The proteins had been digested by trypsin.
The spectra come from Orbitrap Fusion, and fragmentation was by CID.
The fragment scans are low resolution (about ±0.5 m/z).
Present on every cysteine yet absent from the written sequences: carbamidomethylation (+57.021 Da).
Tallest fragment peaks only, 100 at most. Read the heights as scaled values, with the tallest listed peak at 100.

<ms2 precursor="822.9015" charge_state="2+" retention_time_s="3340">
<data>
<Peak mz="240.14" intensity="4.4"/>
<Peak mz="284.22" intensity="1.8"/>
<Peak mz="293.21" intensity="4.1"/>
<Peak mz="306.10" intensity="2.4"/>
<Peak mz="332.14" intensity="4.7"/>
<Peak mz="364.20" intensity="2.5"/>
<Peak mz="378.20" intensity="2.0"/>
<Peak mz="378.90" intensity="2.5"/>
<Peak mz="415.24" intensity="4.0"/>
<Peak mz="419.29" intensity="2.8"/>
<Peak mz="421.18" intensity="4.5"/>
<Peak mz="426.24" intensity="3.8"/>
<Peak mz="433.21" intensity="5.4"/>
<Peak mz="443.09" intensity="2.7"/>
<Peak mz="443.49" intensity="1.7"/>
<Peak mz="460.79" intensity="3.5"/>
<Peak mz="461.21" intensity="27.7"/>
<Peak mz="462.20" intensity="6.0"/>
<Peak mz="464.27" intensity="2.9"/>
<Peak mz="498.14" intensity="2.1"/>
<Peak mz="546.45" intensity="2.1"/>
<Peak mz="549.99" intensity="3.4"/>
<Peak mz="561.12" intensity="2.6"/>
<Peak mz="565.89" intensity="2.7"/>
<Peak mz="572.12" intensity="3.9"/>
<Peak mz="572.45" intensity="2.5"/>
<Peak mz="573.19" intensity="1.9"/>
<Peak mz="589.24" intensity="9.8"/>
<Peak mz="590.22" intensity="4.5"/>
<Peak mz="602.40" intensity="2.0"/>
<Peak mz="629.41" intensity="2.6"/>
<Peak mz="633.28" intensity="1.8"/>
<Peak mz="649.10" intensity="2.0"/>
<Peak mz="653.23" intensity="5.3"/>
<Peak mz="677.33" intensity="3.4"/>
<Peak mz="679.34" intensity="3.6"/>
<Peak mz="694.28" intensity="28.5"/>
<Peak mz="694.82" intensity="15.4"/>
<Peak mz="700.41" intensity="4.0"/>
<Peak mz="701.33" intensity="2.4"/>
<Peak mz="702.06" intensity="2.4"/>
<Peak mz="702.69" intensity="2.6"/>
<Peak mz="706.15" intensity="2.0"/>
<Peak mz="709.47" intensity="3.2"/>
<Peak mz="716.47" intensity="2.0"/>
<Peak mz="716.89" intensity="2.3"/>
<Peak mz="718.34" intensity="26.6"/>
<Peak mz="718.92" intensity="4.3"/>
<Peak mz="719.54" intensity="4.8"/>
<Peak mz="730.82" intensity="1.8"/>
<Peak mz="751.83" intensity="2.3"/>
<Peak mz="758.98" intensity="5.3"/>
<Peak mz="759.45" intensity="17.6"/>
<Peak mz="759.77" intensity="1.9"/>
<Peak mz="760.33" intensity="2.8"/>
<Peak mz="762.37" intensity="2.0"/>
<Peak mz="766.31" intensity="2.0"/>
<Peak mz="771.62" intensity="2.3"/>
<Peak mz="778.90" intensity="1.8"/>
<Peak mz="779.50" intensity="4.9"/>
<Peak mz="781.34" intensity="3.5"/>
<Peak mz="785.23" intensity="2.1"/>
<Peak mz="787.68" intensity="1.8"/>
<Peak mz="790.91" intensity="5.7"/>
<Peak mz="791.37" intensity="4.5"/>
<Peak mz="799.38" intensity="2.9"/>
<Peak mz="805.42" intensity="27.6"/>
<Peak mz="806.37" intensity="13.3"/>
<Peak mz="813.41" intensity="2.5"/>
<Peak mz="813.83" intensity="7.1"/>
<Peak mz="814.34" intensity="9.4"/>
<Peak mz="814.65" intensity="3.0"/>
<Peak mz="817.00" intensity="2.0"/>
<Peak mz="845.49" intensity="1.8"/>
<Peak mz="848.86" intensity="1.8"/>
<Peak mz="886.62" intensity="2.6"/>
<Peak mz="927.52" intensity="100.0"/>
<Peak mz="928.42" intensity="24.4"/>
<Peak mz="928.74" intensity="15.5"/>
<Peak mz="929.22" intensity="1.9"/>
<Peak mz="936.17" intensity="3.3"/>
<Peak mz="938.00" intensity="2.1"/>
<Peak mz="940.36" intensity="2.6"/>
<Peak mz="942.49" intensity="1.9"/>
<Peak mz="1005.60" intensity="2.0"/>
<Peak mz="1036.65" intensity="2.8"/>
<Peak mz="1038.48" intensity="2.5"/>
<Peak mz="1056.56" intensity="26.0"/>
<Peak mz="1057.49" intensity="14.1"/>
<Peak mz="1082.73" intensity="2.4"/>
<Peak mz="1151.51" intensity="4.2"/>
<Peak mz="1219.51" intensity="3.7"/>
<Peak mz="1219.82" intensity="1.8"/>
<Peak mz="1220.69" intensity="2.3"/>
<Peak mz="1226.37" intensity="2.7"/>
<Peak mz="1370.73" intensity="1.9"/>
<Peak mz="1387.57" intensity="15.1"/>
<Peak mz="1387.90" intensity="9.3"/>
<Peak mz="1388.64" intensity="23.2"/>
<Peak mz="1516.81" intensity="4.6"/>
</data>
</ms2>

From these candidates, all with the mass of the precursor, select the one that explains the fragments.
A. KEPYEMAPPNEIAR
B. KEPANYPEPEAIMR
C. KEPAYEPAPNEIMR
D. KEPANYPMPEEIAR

Select C (KEPAYEPAPNEIMR).

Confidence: secure
Assignments:
b2-H2O	240.14
y2	306.10
y3	419.29
b4	426.24
b5	589.24
b5 13C	590.22
y12²⁺	694.28
b6-H2O	700.41
b6	718.34
y6	759.45
y7-NH3	813.41
b8	886.62
y8	927.52
y8 13C	928.42
y9-H2O	1038.48
y9	1056.56
y9 13C	1057.49
y10	1219.51
y12	1387.57
y13	1516.81